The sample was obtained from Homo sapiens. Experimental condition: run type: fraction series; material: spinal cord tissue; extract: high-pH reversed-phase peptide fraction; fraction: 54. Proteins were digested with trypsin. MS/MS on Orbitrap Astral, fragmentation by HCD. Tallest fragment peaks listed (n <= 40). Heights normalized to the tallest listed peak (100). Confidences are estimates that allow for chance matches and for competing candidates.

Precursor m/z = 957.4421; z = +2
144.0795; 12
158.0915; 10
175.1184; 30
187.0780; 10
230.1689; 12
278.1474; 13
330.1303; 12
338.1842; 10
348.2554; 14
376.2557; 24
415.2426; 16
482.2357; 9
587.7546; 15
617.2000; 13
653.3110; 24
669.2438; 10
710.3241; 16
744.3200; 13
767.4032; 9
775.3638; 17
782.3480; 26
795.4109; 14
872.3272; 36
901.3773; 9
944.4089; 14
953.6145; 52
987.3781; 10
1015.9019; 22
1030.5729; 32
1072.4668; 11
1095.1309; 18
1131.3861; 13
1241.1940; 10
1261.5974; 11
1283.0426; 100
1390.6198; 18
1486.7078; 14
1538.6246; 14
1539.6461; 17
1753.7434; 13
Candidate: (tmtpro)-ASSNMHEAEEWYR
Assignment confidence: 0.99
Competing matches: nothing close
Formula: C76[13C]7H121N21[15N]2O27S
Theoretical neutral mass: 1912.8699 Da
Error: -0.1 ppm
Bond coverage: 7 of 12
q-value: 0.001
From protein: Glial fibrillary acidic protein (GFAP, P14136)
Assignments:
y1-NH3 158.0915
y1 175.1184
int. EAE 330.1303
y2 338.1842
a1 348.2554
b1 376.2557
y4 653.3110
a5 767.4032
y5 782.3480
b5 795.4109
b9 1261.5974
b10 1390.6198
y12 1538.6246